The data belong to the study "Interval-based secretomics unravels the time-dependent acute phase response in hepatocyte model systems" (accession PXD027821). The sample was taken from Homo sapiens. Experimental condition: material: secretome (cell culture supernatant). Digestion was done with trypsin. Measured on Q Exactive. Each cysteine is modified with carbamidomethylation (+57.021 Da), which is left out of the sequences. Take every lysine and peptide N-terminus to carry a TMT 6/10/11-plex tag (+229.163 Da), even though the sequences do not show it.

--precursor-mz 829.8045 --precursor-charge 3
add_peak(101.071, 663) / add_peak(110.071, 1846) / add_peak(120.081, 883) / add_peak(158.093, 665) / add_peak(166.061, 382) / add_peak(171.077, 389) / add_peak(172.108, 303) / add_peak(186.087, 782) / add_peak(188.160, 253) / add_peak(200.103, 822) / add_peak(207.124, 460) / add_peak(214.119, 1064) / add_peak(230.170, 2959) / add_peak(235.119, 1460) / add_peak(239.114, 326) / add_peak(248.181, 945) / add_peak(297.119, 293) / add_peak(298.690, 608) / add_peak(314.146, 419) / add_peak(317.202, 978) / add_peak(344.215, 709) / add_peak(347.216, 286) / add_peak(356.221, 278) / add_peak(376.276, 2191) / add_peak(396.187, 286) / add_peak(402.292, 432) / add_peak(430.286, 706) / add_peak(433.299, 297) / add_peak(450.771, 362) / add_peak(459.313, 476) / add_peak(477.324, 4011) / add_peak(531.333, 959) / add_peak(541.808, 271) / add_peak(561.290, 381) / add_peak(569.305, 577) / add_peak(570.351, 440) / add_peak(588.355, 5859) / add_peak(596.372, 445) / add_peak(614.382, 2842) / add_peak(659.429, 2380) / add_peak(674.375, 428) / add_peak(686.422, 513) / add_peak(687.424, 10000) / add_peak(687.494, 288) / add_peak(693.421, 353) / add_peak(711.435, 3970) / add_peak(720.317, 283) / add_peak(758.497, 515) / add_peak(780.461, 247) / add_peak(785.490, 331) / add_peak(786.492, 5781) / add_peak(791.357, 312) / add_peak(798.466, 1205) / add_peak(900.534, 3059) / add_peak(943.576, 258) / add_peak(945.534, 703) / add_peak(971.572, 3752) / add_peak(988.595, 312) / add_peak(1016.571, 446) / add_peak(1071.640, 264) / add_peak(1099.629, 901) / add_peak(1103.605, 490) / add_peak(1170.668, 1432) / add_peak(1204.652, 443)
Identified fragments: b5 687.424, b4 588.355, b6 786.492, y2 477.324, y4 711.435, b8 971.572, b7 900.534, intact tag 230.170, y3 614.382, a5 659.429, y1 376.276, imm. H 110.071, internal PH 235.119, b10 1170.668, y5 798.466, internal VN 214.119, b1 317.202, b3 531.333, b9 1099.629, imm. F 120.081, internal AQ 200.103, internal NA 186.087, b2 430.286, y6 945.534, internal NA-CO 158.093, imm. Q 101.071, y3-H2O++ 298.690, a6 758.497, y8 1103.605, y2-H2O 459.313, internal PH-CO 207.124, y7 1016.571, y3-H2O 596.372, y9 1204.652, a2 402.292, internal NAQ 314.146, y4-H2O 693.421, internal HT 239.114, internal AQ-CO 172.108, y4-H2O++ 347.216, y4++ 356.221, a9 1071.640, a8 943.576, y5-H2O 780.461
Likeliest peptide: SLTGVVNAQALTSAFSPHTK - 99%
Backbone bonds with an ion: 19 of 19 | From protein: D-3-phosphoglycerate dehydrogenase (PHGDH, O43175) | Protein positions: 311-330 | Protein's organism: Homo sapiens | Precursor neutral mass: 2486.392 Da | Residues whose order the peaks leave open: none